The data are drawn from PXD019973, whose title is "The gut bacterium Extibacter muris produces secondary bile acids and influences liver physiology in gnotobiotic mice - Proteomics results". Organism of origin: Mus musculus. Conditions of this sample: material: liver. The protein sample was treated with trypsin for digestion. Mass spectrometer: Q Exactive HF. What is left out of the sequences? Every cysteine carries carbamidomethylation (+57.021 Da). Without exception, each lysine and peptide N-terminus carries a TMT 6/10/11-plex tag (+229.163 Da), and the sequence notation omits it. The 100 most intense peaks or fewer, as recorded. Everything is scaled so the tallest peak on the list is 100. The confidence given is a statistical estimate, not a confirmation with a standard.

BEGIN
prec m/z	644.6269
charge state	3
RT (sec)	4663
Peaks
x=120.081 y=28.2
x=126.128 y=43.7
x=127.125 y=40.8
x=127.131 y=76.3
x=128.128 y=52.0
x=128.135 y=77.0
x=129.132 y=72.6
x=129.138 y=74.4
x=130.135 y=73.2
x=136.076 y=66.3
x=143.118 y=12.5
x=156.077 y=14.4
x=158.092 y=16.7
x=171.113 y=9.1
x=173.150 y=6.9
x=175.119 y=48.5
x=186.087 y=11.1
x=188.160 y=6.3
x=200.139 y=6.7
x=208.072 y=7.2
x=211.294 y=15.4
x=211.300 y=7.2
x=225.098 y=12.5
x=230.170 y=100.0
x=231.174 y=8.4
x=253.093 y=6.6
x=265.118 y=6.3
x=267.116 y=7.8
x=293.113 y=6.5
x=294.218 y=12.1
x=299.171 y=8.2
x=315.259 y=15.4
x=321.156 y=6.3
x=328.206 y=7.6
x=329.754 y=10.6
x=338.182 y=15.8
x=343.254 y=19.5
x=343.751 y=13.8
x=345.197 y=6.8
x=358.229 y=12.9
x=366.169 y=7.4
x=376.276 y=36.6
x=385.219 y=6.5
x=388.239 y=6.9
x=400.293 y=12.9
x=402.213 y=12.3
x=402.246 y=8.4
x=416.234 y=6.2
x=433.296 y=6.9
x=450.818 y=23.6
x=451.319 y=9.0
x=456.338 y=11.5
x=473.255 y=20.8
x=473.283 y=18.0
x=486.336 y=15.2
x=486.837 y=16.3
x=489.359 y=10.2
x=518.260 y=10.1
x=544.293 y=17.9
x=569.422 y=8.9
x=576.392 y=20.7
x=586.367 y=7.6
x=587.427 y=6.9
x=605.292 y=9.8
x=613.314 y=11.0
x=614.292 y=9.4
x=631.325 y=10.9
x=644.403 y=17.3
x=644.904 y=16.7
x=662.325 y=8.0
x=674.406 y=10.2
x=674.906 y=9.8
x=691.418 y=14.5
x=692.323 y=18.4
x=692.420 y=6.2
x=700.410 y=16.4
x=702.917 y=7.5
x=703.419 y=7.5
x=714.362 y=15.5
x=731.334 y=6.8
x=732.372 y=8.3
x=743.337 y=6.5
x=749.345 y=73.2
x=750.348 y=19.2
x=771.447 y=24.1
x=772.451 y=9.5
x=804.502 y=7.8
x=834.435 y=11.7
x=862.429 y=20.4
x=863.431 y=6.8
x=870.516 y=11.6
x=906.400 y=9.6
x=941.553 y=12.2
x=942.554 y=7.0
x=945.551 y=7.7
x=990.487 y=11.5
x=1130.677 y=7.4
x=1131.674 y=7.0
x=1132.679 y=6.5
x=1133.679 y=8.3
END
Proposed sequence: DAGASTYMYEFEYR, 99%
Modified residues: only the fixed ones; Elemental formula: C84[13C]4H123N18[15N]O28S; Calculated mass: 1930.8610 Da; Bonds covered: 11 of 13; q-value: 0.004; Protein: Carboxylesterase 1D (Ces1d, Q8VCT4); Protein's organism: Mus musculus; Order not fixed by the main ion series: Y7-M8, F11-E12
Annotated peaks:
ion	m/z
imm. F	120.081
reporter ion	126.128
reporter ion	127.125
reporter ion	127.131
reporter ion	128.128
reporter ion	128.135
reporter ion	129.132
reporter ion	129.138
reporter ion	130.135
imm. Y	136.076
y1-NH3	158.092
y1	175.119
intact tag	230.170
intact tag isotope	231.174
y2-NH3	321.156
y2	338.182
b1	345.197
a2	388.239
b2	416.234
b3	473.255
b4	544.293
b5-H2O	613.314
y4	614.292
b5	631.325
b6-H2O	714.362
b6	732.372
y5	743.337
y6	906.400